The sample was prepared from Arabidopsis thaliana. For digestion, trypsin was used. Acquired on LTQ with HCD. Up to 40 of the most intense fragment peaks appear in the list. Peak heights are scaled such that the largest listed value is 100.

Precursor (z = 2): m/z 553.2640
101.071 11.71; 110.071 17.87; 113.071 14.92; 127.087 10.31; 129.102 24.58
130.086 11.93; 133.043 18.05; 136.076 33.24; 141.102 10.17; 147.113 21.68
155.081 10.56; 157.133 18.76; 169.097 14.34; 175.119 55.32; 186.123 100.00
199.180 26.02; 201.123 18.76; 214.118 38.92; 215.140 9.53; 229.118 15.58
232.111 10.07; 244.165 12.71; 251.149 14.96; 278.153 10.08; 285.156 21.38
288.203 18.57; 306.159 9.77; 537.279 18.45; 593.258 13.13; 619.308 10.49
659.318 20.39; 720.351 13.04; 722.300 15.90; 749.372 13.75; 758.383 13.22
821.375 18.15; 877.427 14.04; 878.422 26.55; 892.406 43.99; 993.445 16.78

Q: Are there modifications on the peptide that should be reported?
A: Modifications to report: none.

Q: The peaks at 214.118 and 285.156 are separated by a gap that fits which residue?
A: gap=71.038; residue=alanine (A); residue mass=71.037

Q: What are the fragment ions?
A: y1 +K (147.113), y2 +M (278.153), y5 +GEE (593.258), y6 +E (722.300), y7 +V (821.375), y8 +A (892.406), b2 +NV (214.118), b3 +A (285.156), y1-H2O (129.102), y1-NH3 (130.086), a2 (186.123)

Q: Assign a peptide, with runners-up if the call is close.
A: NVAVEGEEMK (0.99)

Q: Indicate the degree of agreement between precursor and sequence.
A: The deviation from the calculated m/z of 553.2633 is +1.2 ppm.

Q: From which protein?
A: Light-harvesting complex-like protein 3 isotype 1, chloroplastic (LIL3.1, Q9SYX1), residues 85 to 94; the same sequence is also encoded elsewhere (other genes: 2).

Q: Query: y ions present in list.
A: y1, y2, y5, y6, y7 and y8.